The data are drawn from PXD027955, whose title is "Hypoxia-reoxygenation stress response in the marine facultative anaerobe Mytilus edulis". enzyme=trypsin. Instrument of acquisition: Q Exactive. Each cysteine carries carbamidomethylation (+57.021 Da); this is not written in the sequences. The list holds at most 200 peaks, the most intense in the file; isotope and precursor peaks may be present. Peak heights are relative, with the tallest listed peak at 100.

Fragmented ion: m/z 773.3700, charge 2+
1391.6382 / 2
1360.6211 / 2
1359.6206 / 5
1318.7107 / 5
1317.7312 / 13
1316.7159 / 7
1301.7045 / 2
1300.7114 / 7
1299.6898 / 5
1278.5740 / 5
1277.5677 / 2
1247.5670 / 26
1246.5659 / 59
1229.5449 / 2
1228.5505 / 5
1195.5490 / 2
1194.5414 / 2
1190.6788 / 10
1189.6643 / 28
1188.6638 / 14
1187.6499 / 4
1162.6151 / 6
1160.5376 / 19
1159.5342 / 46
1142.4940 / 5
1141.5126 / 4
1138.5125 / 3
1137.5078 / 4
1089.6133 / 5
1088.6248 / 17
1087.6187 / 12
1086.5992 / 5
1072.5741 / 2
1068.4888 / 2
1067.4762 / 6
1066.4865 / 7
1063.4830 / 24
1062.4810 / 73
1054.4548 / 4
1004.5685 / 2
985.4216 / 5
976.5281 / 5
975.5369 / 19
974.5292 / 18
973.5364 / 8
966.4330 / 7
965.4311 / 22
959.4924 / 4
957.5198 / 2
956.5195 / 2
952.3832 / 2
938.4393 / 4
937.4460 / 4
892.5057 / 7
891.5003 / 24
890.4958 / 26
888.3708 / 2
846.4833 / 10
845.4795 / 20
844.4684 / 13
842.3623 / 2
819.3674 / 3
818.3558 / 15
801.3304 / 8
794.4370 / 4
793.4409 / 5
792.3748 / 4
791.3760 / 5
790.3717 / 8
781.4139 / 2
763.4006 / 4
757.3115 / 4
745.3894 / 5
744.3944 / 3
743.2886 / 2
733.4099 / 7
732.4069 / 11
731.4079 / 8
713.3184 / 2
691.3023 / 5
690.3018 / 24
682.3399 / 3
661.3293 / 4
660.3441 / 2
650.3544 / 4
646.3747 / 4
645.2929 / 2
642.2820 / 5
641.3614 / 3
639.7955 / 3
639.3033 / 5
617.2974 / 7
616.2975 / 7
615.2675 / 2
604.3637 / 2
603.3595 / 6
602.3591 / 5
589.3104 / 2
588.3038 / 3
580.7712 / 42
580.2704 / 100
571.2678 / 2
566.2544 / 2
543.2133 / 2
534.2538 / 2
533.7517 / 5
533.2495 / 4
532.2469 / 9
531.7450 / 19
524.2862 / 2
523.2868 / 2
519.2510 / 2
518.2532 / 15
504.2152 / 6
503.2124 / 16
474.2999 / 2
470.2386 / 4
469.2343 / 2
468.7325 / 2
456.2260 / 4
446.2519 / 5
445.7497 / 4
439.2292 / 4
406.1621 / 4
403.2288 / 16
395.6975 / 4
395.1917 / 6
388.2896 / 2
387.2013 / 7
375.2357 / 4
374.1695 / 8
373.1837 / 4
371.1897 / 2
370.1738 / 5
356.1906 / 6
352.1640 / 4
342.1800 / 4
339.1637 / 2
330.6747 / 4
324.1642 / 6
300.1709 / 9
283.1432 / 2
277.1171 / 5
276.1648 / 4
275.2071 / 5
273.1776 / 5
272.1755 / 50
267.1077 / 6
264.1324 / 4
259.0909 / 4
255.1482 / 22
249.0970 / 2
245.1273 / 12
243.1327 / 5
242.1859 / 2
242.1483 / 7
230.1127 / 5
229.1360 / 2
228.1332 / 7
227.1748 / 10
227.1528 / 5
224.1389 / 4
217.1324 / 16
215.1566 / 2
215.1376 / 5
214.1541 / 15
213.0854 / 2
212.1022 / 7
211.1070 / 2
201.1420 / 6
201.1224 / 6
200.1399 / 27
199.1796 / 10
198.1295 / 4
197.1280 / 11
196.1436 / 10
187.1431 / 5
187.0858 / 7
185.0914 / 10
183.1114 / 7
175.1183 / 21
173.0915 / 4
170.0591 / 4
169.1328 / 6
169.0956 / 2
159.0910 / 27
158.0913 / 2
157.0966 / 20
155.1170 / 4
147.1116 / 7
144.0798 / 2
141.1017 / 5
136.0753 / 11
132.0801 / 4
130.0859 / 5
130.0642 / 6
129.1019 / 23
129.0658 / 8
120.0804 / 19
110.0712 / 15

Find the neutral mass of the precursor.
1544.725 Da [(m/z − 1.00728) × 2].

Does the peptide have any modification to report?
None.

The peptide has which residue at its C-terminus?
It is arginine (R).

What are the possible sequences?
WISPPFQGDDVER (prob. 99%)

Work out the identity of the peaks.
Imm-F (120.08); int(SP-CO) (157.10); y1-NH3 (158.09); Imm-W (159.09); y1 (175.12); int(IS-H2O) (183.11); int(SP) (185.09); int(IS) (201.12); int(PF-CO) (217.13); int(PF) (245.13); a2 (272.18); a2 M+1 (273.18); b2 (300.17); int(PPF) (342.18); int(PFQ) (373.18); b3 (387.20); y3 (403.23); int(PPFQ) (470.24); y4 (518.25); y9++ (531.75); y9++ M+1 (532.25); y10-H2O++ (571.27); y10++ (580.27); y10++ M+1 (580.77); y5-H2O (615.27); int(PPFQGD) (642.28); y6 (690.30); y6 M+1 (691.30); y7-NH3 (801.33); y7 (818.36); y8 (965.43); y8 M+1 (966.43); y9 (1062.48); y9 M+1 (1063.48); y10-H2O (1141.51); y10 (1159.53); y10 M+1 (1160.54); y11-H2O (1228.55); y11-H2O M+1 (1229.54); y11 (1246.57); y11 M+1 (1247.57)
Likely co-fragmented peptide: NLQTLELEQVVTR, 2+, precursor 771.93. Ions: b2 (228.13); y2 (276.16); b3 (356.19); y3 (375.24); y4 (474.30); y5 (602.36)